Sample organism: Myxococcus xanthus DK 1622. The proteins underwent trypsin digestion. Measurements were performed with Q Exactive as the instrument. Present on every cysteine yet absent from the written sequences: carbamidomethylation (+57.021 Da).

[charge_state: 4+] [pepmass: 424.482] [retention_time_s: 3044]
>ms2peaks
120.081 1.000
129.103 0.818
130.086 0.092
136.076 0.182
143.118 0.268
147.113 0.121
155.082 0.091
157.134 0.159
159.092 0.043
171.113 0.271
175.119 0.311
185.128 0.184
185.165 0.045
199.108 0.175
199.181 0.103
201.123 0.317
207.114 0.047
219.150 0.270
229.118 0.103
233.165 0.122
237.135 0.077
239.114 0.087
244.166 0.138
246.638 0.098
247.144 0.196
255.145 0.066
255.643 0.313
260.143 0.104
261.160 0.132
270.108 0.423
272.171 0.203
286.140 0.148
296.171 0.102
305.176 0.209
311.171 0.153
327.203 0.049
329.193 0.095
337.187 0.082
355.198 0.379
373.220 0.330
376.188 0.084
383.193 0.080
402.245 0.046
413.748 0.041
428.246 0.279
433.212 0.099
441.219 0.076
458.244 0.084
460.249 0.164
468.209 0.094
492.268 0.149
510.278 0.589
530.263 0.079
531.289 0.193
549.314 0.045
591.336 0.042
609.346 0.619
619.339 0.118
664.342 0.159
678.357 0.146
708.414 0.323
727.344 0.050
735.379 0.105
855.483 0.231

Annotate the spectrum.
imm. F 120.081, PG internal 155.082, PT-CO internal 171.113, y1 175.119, PT internal 199.108, DI-CO internal 201.123, FV-CO internal 219.150, DI internal 229.118, IF-CO internal 233.165, VH internal 237.135, HT internal 239.114, y4-H2O++ 246.638, FV internal 247.144, y2-NH3 255.145, y4++ 255.643, b2 260.143, IF internal 261.160, PGD internal 270.108, y2 272.171, GDI internal 286.140, y5-H2O++ 296.171, y5++ 305.176, KPT internal 327.203, y3 373.220, DIF internal 376.188, PGDI internal 383.193, y7++ 428.246, b4-NH3 441.219, b4 458.244, PTPGD internal 468.209, y4-H2O 492.268, y4 510.278, PGDIF internal 530.263, y5-H2O 591.336, y5 609.346, y11++ 619.339, y6 708.414, b7 727.344, y7 855.483

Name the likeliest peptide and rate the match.
MKPTPGDIFVVHTPR
Match probability: 99%

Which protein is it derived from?
Hypothetical adventurous gliding motility protein AgmN (agmN, Q1DBP8), residues 1 to 15.